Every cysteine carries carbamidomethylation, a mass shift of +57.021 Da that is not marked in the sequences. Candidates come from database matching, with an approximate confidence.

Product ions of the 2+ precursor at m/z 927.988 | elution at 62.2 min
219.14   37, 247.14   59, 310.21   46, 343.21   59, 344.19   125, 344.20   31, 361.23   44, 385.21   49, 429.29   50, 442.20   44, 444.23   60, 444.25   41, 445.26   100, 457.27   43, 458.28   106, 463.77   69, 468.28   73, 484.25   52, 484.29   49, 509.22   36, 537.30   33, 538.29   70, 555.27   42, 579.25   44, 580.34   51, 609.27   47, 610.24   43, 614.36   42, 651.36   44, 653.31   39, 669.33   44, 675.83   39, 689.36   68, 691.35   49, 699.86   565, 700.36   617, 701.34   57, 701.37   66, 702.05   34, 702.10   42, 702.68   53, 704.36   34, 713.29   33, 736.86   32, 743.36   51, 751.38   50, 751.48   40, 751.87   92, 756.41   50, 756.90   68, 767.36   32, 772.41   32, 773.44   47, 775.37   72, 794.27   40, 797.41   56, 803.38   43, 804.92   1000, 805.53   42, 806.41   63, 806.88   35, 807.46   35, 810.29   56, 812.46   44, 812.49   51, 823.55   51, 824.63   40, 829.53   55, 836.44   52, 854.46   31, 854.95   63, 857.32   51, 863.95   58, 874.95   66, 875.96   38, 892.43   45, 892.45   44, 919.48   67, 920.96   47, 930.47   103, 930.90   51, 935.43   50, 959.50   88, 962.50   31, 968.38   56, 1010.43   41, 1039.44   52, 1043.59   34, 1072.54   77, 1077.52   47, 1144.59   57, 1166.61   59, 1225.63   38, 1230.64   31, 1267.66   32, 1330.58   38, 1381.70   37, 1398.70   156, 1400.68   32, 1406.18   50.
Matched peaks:
mz,ion
343.21,y3 +PAR
444.25,y4 +T
614.36,y6 +GL
772.41,y8 +AS
1072.54,y10 +NW
1398.70,y14
699.86,y14^2+
756.41,y15^2+ +L
804.92,y16^2+ +P
854.46,y17^2+ +V
247.14,b2 +FV
344.19,b3 +P
457.27,b4 +L
691.35,y14-NH3^2+
219.14,a2
919.48,precursor-NH3^2+
537.30,int PLPASA
700.36,y14^2+ 13C
854.95,y17^2+ 13C
Proposed peptide: FVPLPASANWASGLTPAR
Assignment confidence: good, 90%
Also possible: none close
PTMs: none
Share of listed intensity explained: 44%
Measured neutral mass: 1853.961 Da

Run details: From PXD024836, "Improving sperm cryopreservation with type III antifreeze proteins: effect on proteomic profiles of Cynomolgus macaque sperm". Recorded for this sample: organism: Macaca fascicularis; material: sperm. Protein cleavage by trypsin. Instrument: timsTOF Pro.